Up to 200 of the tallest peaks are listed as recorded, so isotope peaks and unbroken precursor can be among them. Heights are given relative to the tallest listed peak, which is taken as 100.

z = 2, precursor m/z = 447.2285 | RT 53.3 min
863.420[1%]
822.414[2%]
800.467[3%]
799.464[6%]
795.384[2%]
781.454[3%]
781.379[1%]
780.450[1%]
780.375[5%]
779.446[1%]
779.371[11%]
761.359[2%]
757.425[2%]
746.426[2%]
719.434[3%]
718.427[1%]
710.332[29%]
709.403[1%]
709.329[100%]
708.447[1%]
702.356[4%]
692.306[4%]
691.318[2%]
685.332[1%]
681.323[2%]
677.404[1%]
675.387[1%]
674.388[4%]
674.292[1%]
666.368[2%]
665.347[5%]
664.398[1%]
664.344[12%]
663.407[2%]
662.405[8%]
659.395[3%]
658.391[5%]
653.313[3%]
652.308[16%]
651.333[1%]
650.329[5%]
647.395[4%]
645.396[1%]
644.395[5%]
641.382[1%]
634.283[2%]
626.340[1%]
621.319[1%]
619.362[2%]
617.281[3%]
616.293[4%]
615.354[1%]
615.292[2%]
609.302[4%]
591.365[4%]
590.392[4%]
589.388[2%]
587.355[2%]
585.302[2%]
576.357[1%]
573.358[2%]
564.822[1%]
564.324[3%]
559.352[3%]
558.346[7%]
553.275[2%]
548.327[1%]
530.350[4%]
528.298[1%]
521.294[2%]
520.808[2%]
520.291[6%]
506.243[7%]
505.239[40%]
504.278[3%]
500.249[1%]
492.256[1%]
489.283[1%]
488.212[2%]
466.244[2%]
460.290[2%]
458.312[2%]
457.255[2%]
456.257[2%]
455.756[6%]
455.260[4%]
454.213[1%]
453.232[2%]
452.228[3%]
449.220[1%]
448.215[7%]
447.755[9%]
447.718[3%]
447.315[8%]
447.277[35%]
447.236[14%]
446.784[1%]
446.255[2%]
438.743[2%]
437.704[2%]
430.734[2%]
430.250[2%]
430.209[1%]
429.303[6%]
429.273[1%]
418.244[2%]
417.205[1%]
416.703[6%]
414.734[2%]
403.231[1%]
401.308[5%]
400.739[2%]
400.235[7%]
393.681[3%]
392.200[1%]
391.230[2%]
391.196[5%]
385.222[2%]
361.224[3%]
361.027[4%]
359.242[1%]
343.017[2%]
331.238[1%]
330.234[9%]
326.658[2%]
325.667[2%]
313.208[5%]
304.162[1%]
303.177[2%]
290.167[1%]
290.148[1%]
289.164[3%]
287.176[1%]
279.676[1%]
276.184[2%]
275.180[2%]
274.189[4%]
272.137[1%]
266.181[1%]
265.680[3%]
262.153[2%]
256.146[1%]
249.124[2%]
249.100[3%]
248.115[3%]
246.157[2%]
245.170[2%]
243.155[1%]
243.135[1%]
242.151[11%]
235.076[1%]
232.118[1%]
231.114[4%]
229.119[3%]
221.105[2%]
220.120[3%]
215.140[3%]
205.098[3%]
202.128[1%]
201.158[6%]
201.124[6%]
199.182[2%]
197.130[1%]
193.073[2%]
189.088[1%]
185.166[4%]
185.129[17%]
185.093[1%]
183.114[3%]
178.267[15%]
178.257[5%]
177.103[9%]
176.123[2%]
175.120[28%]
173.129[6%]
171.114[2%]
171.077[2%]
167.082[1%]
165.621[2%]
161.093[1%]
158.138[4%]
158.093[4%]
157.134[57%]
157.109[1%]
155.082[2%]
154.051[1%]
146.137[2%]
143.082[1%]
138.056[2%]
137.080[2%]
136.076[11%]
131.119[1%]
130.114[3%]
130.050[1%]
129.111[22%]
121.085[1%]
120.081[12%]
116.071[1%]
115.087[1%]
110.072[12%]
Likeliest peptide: ALGFGGSER
P(correct): 99%
Formula: C38H60N12O13
Error: +2.4 ppm
Explained intensity: 40%
Order not fixed by the main ion series: none
Marked peaks: y7 = 709.329, a2 = 157.134, y5 = 505.239, y7 iso1 = 710.332, y1 = 175.120, b2 = 185.129, y6 = 652.308, imm(F) = 120.081, b3 = 242.151, int. GF-CO = 177.103, y5 iso1 = 506.243, y3 = 391.196, y7-NH3 = 692.306, a2 iso1 = 158.138, y1-NH3 = 158.093, y6 iso1 = 653.313, int. GF = 205.098, y1 iso1 = 176.123, y6++ = 326.658, y5-NH3 = 488.212, y8 = 822.414, y7-H2O = 691.318, int. LG = 171.114, imm(F) iso1 = 121.085, y2 = 304.162, y4-H2O = 430.209, y1-H2O = 157.109, b3 iso1 = 243.155, y3 iso1 = 392.200

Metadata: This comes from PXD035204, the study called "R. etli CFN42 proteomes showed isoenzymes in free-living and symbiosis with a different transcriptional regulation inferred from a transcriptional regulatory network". Sample source (organism): Rhizobium etli CFN 42. Proteolytic enzyme: trypsin. Note that the data were acquired on LTQ with HCD fragmentation.